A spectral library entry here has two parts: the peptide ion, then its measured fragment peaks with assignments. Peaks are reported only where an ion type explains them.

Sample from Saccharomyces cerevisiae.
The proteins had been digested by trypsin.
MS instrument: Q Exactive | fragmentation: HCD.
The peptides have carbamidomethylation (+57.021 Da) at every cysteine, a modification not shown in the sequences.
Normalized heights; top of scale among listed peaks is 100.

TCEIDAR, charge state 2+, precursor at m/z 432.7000
74.061 37 <a1>
84.044 18 <imm. E-H2O>
86.097 22 <imm. L/I>
102.055 11 <imm. E>
133.043 7 <imm. C(cam)>
158.092 5 <y1-NH3>
175.117 17 <y1>
229.129 4 <y2-NH3>
234.090 11 <a2>
246.156 100 <y2>
262.086 24 <b2>
361.184 16 <y3>
391.124 4 <b3>
474.268 21 <y4>
603.307 43 <y5>
763.342 8 <y6>
Reliability: strong, 90%

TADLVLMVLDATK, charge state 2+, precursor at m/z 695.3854
129.102 6 <y1-H2O>
145.097 34 <a2>
147.113 8 <y1>
173.091 31 <b2>
185.163 5 <int(LV-CO)>
201.123 13 <int(DL-CO)>
213.161 5 <int(LV)>
229.119 7 <int(DL)>
245.130 7 <int(LM)>
248.161 4 <y2>
288.118 100 <b3>
319.197 17 <y3>
328.184 5 <int(DLV)>
373.208 7 <a4>
383.190 6 <b4-H2O>
401.199 23 <b4>
434.222 16 <y4>
500.274 7 <b5>
547.314 17 <y5>
646.373 18 <y6>
777.418 27 <y7>
890.501 55 <y8>
989.558 19 <y9>
1217.693 8 <y11>
Reliability: very strong, 99%